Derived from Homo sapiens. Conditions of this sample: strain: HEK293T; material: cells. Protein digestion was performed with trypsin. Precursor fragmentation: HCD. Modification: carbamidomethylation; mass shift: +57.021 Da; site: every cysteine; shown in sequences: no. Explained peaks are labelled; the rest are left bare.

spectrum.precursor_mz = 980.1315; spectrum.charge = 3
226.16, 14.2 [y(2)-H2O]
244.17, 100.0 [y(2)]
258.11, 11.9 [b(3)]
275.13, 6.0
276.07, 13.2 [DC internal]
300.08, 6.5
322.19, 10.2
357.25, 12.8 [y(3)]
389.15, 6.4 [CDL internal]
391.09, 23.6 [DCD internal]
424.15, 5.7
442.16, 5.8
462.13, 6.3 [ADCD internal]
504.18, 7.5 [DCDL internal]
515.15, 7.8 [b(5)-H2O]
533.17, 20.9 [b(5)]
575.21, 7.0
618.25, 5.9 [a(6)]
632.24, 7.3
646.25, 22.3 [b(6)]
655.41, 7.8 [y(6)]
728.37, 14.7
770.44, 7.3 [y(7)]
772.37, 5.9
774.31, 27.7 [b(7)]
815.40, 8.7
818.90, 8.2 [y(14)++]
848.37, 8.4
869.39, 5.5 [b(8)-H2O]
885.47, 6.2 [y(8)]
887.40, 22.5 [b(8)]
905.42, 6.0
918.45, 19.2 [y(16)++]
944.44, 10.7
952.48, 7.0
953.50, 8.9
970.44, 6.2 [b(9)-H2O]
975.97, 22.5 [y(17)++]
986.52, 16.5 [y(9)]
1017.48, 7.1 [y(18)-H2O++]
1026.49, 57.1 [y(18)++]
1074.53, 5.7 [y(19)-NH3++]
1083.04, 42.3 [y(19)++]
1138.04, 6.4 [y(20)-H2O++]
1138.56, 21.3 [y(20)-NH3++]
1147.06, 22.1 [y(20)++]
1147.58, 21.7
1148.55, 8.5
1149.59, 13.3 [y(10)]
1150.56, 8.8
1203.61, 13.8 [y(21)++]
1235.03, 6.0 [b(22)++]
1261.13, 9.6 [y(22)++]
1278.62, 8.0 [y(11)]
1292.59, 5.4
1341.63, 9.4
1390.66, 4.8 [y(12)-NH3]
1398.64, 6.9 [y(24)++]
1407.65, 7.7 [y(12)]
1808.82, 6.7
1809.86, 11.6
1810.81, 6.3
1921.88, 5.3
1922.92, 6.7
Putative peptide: AADCDLQITN(+0.98)AQTKEEYTDDNALIPK, 0.90; else AADCDLQITNAQ(+0.98)TKEEYTDDNALIPK, 0.05
Positional isomers that this scan does not fully resolve.
Modified residues: deamidation on N10 | Monoisotopic mass: 2937.3550 Da | Mass error: +6.0 ppm | Intensity explained: 75% | Source protein: E3 ubiquitin-protein ligase RBBP6 (RBBP6, Q7Z6E9) | Measured neutral mass: 2937.373 Da | Residues whose order the peaks leave open: A11-Q12, T13-K14, N21-A22, P25-K26